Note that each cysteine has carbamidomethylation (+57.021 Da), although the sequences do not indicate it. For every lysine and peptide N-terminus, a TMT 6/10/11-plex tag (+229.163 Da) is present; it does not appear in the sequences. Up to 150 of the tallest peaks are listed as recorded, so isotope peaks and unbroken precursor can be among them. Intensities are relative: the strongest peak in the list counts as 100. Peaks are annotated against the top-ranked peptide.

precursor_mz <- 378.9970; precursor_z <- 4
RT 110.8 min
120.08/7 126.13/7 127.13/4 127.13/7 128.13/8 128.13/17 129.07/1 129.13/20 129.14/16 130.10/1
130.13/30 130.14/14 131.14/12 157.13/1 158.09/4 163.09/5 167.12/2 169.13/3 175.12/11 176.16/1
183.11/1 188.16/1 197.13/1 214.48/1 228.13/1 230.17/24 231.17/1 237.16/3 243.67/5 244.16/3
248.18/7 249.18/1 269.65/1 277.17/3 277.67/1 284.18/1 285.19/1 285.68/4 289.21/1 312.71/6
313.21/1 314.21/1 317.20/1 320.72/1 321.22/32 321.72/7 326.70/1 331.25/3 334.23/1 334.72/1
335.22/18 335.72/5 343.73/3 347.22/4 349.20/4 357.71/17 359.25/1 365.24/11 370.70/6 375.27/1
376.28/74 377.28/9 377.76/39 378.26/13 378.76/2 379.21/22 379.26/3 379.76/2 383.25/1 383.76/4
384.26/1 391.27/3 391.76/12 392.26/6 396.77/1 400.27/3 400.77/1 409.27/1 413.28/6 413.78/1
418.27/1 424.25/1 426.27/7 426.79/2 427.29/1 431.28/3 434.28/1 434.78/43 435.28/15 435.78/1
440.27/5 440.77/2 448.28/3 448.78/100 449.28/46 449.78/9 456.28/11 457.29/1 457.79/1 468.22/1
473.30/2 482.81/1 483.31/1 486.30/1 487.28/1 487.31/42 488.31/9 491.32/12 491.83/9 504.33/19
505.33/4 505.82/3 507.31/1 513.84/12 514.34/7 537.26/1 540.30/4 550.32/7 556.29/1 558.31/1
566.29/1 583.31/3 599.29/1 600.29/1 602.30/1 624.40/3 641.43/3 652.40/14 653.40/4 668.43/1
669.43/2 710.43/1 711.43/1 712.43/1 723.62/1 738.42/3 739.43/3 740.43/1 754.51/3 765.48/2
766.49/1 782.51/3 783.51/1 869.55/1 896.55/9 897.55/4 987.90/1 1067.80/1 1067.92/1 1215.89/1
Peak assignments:
y1 +K: 376.28
y2 +Q: 504.33
b1 +S: 317.20
b2 +R: 473.30
b2++: 237.16
b3++ +P: 285.68
b4 +V: 669.43
b4++: 335.22
b5 +I: 782.51
b5++: 391.76
b6 +N: 896.55
b6++: 448.78
b7++ +I: 505.33
y1-NH3: 359.25
y2-NH3: 487.31
y2-NH3++: 244.16
b2-NH3: 456.28
b3-NH3++: 277.17
b4-NH3: 652.40
b4-NH3++: 326.70
b5-NH3: 765.48
b5-NH3++: 383.25
b6-NH3++: 440.27
a1: 289.21
a4: 641.43
a5: 754.51
int PV-CO: 169.13
int PV: 197.13
int IN: 228.13
int PVIN: 424.25
tag ion: 230.17
tag reporter: 126.13
tag reporter: 127.13
tag reporter: 127.13
tag reporter: 128.13
tag reporter: 128.13
tag reporter: 129.13
tag reporter: 129.14
tag reporter: 130.13
tag reporter: 130.14
tag reporter: 131.14
tag ion 13C: 231.17
b3-NH3++ 13C: 277.67
b4++ 13C: 335.72
y1 13C: 377.28
b5++ 13C: 392.26
b6-NH3++ 13C: 440.77
b6++ 13C: 449.28
b6++ 13C2: 449.78
y2-NH3 13C: 488.31
b7++ 13C: 505.82
b4-NH3 13C: 653.40
b5-NH3 13C: 766.49
b5 13C: 783.51
b6 13C: 897.55
Peptide: SRPVINIQK
Certainty: 99%
Mods: only the fixed ones
Elemental formula: C62[13C]8H123N17[15N]2O17
Theoretical neutral mass: 1511.9553 Da
Explained intensity: 60%
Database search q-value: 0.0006
Protein match: Integrin alpha-6 (ITGA6, P23229)
Location: 503-511
Organism: Homo sapiens
Order not shown by the fragments: none

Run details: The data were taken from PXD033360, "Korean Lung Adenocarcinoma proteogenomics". Sampled organism(s): Homo sapiens. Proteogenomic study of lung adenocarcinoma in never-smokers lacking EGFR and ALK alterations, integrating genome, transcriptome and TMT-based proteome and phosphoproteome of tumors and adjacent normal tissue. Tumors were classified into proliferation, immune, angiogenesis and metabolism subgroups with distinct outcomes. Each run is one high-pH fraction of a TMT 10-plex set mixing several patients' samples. Experimental condition: material: lung tissue; clinical group: never-smoker lung adenocarcinoma without EGFR or ALK alteration; extract: tryptic peptides, high-pH reversed-phase fraction, global proteome; fraction: 15. The enzyme used for digestion was trypsin. The fragmentation method was HCD, and the measurements were made on Q Exactive.